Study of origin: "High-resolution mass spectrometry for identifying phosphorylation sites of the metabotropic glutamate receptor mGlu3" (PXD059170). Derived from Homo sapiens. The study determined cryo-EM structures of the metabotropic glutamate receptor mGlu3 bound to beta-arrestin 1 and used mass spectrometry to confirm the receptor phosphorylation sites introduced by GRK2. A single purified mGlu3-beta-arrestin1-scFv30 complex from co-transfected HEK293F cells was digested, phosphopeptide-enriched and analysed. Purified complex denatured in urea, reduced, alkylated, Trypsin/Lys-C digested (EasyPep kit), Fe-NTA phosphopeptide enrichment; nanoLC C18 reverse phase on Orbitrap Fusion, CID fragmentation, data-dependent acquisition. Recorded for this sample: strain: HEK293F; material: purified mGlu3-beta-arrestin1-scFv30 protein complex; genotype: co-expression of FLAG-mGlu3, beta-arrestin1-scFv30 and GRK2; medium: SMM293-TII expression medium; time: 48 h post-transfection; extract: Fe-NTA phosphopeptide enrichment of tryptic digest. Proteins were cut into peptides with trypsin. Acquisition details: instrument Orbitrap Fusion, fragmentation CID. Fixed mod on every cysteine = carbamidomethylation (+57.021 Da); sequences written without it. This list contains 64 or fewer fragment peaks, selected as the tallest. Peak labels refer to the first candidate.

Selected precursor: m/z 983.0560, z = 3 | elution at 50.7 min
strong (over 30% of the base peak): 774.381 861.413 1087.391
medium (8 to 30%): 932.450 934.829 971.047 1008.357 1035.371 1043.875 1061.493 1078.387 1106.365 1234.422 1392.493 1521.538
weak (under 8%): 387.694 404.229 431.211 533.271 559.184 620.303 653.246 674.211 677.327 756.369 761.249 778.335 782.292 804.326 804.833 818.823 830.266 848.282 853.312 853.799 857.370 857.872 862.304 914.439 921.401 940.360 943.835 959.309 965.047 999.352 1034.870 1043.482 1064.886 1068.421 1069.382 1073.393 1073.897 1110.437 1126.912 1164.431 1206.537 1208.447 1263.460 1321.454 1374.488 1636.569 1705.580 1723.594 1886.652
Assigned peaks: no assignments
Top candidate: none found
Measured neutral mass: 2946.146 Da